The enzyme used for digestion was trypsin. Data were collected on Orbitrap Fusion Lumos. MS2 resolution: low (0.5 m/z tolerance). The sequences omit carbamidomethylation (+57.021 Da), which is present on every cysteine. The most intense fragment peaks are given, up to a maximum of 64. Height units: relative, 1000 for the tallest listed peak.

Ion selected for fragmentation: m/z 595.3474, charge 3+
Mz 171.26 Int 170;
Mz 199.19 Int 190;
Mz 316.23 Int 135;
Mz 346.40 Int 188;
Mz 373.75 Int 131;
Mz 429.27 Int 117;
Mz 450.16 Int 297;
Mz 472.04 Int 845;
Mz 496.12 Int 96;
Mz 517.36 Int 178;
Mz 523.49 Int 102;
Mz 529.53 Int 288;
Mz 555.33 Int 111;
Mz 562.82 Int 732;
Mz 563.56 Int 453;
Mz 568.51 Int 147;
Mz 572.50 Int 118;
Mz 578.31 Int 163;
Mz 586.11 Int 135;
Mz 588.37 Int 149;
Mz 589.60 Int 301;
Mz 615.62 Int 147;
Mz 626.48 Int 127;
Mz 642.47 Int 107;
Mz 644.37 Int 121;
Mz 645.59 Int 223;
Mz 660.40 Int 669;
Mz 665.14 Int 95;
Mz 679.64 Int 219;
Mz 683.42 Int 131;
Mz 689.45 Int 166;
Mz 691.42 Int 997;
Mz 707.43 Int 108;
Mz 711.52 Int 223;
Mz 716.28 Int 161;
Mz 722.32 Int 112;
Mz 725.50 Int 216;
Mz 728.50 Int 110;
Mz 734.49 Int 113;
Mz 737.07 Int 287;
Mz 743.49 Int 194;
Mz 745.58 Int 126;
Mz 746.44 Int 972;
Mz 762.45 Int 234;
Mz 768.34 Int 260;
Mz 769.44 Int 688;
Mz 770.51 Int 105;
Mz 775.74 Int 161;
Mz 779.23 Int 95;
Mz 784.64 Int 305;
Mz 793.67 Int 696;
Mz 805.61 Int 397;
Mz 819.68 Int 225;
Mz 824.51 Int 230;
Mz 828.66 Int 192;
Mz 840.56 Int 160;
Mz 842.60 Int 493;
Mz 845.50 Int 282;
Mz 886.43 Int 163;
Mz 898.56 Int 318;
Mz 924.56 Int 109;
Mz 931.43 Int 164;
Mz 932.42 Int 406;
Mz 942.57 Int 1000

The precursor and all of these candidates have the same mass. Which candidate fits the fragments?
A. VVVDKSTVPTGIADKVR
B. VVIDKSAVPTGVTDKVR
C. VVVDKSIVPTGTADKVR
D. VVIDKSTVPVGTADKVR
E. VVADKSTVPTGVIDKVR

Candidate D, VVIDKSTVPVGTADKVR.

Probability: 0.99
Peak identities: [(171.26, "a2"), (199.19, "b2"), (472.04, "y9(2+)"), (517.36, "y4"), (529.53, "y15(3+)"), (555.33, "b5"), (588.37, "y5"), (589.60, "prec-18(3+)"), (615.62, "y12(2+)"), (642.47, "b6"), (679.64, "y13(2+)"), (689.45, "y6"), (725.50, "b7-18"), (737.07, "y14(2+)"), (743.49, "b7"), (746.44, "y7"), (793.67, "y15(2+)"), (805.61, "b16(2+)"), (842.60, "b8"), (845.50, "y8"), (942.57, "y9")]